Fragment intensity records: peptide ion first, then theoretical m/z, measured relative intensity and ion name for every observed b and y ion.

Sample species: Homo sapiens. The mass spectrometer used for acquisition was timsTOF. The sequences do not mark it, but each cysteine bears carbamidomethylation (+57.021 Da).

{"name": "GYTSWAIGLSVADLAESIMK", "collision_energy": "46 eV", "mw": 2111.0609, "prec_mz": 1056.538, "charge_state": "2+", "moz": [221.092, 278.153, 322.140, 391.237, 409.172, 478.269, 595.251, 607.312, 666.288, 678.349, 779.372, 791.433, 836.394, 906.460, 949.478, 977.497, 1036.510, 1076.566, 1135.578, 1163.598, 1206.615, 1276.682, 1321.642, 1333.703, 1434.726, 1446.787, 1517.824, 1634.806], "height": [6, 5, 13, 10, 23, 28, 28, 18, 100, 16, 73, 16, 24, 29, 48, 59, 21, 31, 7, 70, 5, 23, 8, 30, 4, 4, 7, 5], "assignment": ["b2", "y2", "b3", "y3", "b4", "y4", "b5", "y5", "b6", "y6", "b7", "y7", "b8", "y8", "b9", "y9", "b10", "y10", "b11", "y11", "b12", "y12", "b13", "y13", "b14", "y14", "y15", "b16"]}

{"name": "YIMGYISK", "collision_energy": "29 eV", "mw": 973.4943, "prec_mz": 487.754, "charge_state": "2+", "moz": [234.145, 277.155, 347.229, 408.195, 465.217, 510.292, 567.314, 628.280, 698.354, 741.364, 811.438], "height": [17, 7, 21, 8, 18, 12, 40, 7, 100, 6, 11], "assignment": ["y2", "b2", "y3", "b3", "b4", "y4", "y5", "b5", "y6", "b6", "y7"]}

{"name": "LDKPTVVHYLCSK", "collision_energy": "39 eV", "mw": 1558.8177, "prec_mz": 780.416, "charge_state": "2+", "moz": [229.118, 357.213, 394.175, 454.266, 507.260, 654.382, 670.323, 753.451, 807.382, 890.509, 906.450, 1005.519, 1053.573, 1106.566, 1166.657, 1203.619], "height": [53, 41, 100, 52, 62, 77, 58, 21, 55, 56, 78, 31, 78, 67, 40, 53], "assignment": ["b2", "b3", "y3", "b4", "y4", "b6", "y5", "b7", "y6", "b8", "y7", "y8", "b9", "y9", "b10", "y10"]}

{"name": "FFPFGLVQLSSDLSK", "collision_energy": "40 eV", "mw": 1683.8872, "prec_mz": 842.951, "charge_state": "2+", "moz": [295.144, 347.229, 392.197, 549.288, 596.287, 636.320, 709.371, 749.404, 808.439, 877.463, 976.531, 1089.615, 1146.636, 1293.705, 1390.758], "height": [49, 67, 36, 56, 43, 62, 21, 16, 22, 100, 51, 40, 51, 20, 19], "assignment": ["b2", "y3", "b3", "y5", "b5", "y6", "b6", "y7", "b7", "y8", "y9", "y10", "y11", "y12", "y13"]}

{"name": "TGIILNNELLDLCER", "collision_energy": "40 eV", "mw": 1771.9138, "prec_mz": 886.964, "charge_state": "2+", "moz": [272.160, 385.245, 464.192, 498.329, 577.276, 612.372, 692.303, 805.387, 855.457, 918.471, 968.541, 1047.514, 1161.557, 1196.652, 1275.600, 1388.684], "height": [81, 66, 51, 69, 79, 78, 100, 79, 46, 94, 65, 41, 50, 23, 52, 67], "assignment": ["b3", "b4", "y3", "b5", "y4", "b6", "y5", "y6", "b8", "y7", "b9", "y8", "y9", "b11", "y10", "y11"]}